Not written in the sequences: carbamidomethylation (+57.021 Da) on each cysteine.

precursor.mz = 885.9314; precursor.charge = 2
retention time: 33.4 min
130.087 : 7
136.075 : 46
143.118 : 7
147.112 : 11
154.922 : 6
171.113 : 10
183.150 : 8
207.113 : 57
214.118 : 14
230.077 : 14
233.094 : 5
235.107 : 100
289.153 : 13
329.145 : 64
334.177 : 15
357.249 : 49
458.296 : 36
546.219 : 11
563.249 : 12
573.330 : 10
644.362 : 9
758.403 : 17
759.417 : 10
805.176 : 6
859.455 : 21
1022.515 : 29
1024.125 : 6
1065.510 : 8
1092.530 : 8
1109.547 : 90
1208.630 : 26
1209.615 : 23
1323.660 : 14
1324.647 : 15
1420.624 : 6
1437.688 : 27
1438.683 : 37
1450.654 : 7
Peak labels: 147.112: y1, 357.249: y3, 458.296: y4, 573.330: y5, 644.362: y6, 758.403: y7, 859.455: y8, 1022.515: y9, 1109.547: y10, 1208.630: y11, 1323.660: y12, 1437.688: y13, 235.107: b2, 334.177: b3, 563.249: b5, 130.087: y1-NH3, 1092.530: y10-NH3, 546.219: b5-NH3, 207.113: a2, 143.118: int AV-CO, 171.113: int AV, 214.118: int VN, 230.077: int ND, 329.145: int VND, 136.075: immonium Y, 1438.683: y13 13C
Best hit: YAVNDVSYTNADTPLK [99%]
Calculated monoisotopic mass: 1769.8472 Da
Precursor mass error: +0.6 ppm
Intensity explained: 87%
Organism: Olea europaea
Order not fixed by the main ion series: Y1-A2, P14-L15

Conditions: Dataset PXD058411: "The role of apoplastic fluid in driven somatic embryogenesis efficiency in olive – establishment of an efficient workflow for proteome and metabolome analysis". This sample is of Olea europaea subsp. europaea origin. Conditions of this sample: strain: cultivar Galega vulgar, embryogenic line; material: conditioned culture medium (secretome). Digestion was done with trypsin. The instrument in this experiment was Orbitrap Exploris 240.